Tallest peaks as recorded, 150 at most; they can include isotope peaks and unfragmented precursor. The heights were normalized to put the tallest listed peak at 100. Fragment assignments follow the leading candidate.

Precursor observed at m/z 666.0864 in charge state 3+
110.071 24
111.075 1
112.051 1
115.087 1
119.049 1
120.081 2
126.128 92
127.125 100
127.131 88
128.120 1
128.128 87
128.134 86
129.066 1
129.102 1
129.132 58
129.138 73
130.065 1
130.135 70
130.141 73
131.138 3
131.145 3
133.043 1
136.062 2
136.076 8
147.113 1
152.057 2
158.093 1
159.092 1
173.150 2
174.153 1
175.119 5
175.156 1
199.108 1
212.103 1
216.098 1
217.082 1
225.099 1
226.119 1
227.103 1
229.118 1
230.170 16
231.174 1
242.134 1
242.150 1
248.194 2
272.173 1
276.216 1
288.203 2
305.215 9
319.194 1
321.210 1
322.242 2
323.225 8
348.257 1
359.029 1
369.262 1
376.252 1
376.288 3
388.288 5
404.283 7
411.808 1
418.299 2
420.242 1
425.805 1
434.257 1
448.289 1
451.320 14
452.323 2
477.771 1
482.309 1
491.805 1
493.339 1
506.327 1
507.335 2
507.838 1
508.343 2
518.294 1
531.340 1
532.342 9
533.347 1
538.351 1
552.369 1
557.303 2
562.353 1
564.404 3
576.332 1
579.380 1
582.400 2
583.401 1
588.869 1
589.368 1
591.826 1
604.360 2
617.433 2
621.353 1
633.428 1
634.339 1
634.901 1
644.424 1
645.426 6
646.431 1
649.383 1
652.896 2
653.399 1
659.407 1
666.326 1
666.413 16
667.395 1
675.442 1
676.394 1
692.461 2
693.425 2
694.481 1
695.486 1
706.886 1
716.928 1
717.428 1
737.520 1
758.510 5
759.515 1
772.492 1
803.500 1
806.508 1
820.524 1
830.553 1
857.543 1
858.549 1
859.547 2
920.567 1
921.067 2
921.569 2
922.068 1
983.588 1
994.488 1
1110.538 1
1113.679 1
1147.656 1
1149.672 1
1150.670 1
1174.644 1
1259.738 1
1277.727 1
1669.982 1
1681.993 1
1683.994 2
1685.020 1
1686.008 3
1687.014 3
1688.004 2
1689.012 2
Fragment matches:
| m/z | ion |
|---|---|
| 451.32 | y1 |
| 564.40 | y2 |
| 692.46 | y3 |
| 820.52 | y4 |
| 983.59 | y5 |
| 1259.74 | y7 |
| 737.52 | b1 |
| 369.26 | b1++ |
| 425.81 | b2++ |
| 507.34 | b3++ |
| 588.87 | b4++ |
| 652.90 | b5++ |
| 716.93 | b6++ |
| 675.44 | y3-NH3 |
| 803.50 | y4-NH3 |
| 136.08 | imm Y |
| 305.22 | intact tag |
| 126.13 | tag reporter |
| 127.13 | tag reporter |
| 127.13 | tag reporter |
| 128.13 | tag reporter |
| 128.13 | tag reporter |
| 129.13 | tag reporter |
| 129.14 | tag reporter |
| 130.14 | tag reporter |
| 130.14 | tag reporter |
| 131.14 | tag reporter |
| 131.15 | tag reporter |
| 452.32 | y1 isotope |
| 507.84 | b3++ isotope |
| 589.37 | b4++ isotope |
| 653.40 | b5++ isotope |
| 717.43 | b6++ isotope |
Possible sequences:
* (tmtpro)-K(tmtpro)LYYQQLK(tmtpro): firm
Chemical formula: C76[13C]21H157N15[15N]6O22 | Calculated mass: 1995.2339 Da | Intensity explained: 77% | Cleavages seen: 7 of 7 | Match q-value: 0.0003 | Organism: Homo sapiens | Residues the ladder does not order: none

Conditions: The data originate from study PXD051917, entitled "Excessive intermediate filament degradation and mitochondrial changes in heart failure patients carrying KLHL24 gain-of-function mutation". Origin (species): Homo sapiens. The study asks how a gain-of-function mutation in the ubiquitin ligase adaptor KLHL24 causes heart failure. It compares patient-derived induced pluripotent stem cell cardiomyocytes carrying the mutation with gene-repaired isogenic controls by TMT proteomics, and patient left ventricle tissue with control tissue by label-free proteomics. Digested with trypsin. Fragment spectra were generated by HCD and measured on Orbitrap Exploris 480.